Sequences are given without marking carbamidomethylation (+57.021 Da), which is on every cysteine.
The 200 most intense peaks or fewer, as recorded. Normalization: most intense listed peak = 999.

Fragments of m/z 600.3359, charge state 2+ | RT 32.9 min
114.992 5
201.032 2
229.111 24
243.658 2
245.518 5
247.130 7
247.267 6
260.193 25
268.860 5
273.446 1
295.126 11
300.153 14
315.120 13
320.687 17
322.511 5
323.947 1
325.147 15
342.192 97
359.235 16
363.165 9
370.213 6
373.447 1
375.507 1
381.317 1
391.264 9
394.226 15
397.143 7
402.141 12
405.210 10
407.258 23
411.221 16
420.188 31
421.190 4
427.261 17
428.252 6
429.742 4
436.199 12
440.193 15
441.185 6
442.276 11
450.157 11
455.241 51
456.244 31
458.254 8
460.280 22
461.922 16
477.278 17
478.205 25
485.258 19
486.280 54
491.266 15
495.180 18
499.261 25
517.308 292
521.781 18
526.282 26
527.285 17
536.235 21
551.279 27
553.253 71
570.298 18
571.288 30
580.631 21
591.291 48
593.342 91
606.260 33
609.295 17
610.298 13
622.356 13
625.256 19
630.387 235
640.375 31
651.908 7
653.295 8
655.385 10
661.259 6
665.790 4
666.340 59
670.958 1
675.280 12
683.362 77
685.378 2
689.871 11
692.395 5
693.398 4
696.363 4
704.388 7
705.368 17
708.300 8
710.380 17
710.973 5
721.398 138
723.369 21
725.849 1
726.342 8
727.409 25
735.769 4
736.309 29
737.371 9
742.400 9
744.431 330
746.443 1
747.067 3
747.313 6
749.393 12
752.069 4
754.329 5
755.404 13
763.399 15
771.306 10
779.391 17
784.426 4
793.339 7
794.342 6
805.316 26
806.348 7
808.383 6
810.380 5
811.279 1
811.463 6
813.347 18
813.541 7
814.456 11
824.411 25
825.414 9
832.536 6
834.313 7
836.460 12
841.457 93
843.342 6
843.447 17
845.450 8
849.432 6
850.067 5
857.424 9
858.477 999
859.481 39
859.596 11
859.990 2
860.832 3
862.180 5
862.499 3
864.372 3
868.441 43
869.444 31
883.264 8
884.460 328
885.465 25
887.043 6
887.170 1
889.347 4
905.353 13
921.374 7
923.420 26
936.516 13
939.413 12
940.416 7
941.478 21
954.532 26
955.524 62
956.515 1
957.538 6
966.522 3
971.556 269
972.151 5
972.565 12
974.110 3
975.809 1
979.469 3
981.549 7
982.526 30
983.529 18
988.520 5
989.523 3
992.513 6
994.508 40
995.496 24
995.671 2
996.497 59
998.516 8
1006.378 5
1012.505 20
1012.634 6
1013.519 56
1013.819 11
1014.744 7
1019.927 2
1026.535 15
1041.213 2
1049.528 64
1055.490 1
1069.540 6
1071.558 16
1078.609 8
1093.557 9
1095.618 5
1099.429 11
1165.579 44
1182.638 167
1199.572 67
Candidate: DLINNLGTIAR [almost certain]
Mods: none
Calculated mass: 1198.6670 Da
Precursor mass error: -8.1 ppm
Cleavages seen: 8 of 10
Neutral mass: 1198.657 Da
Peptide ends: one end was not made by the enzyme
Ion assignments:
- y3, 359.235
- y4, 460.280
- y5, 517.308
- y6, 630.387
- y7, 744.431
- y8, 858.477
- y8++, 429.742
- y9, 971.556
- y9++, 486.280
- b5, 570.298
- b6, 683.362
- b8, 841.457
- b9, 954.532
- y4-H2O, 442.276
- y7-NH3, 727.409
- y9-H2O++, 477.278
- b5-NH3, 553.253
- b6-NH3, 666.340
- b7-NH3, 723.369
- b8-NH3, 824.411
- b9-H2O, 936.516
- b8-NH3 M+1, 825.414
- y8 M+1, 859.481
- y9 M+1, 972.565

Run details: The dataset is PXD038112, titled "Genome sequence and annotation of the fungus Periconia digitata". This one is from Periconia digitata. The sample: strain: Y3 (CNCM I-4278); material: mycelium. Digestion: trypsin. Instrument of acquisition: timsTOF Pro.